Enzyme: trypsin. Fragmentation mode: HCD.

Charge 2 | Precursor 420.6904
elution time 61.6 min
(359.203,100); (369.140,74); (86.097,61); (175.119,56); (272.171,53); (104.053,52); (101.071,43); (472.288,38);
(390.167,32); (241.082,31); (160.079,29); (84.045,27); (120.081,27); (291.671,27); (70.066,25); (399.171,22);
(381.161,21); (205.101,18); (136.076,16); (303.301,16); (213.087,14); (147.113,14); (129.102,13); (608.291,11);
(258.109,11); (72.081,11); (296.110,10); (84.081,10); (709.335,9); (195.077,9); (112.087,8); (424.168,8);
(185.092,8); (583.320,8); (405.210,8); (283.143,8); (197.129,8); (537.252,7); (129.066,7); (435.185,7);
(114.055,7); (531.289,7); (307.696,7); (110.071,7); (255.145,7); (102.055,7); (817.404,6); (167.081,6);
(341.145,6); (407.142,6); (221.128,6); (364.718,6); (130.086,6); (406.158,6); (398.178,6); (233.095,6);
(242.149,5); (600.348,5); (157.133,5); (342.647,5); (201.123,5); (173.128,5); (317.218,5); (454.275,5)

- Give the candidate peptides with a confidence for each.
  MTAIQC[Methylthio]K, probability 0.99

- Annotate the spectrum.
  147.113 y1, 296.110 y2, 424.168 y3, 537.252 y4, 608.291 y5, 709.335 y6, 233.095 b2, 129.102 y1-18, 130.086 y1-17, 406.158 y3-18, 407.142 y3-17, 205.101 a2, 84.045 imm(Q-17), 84.081 imm(K-17), 86.097 imm(L/I), 101.071 imm(Q), 104.053 imm(M)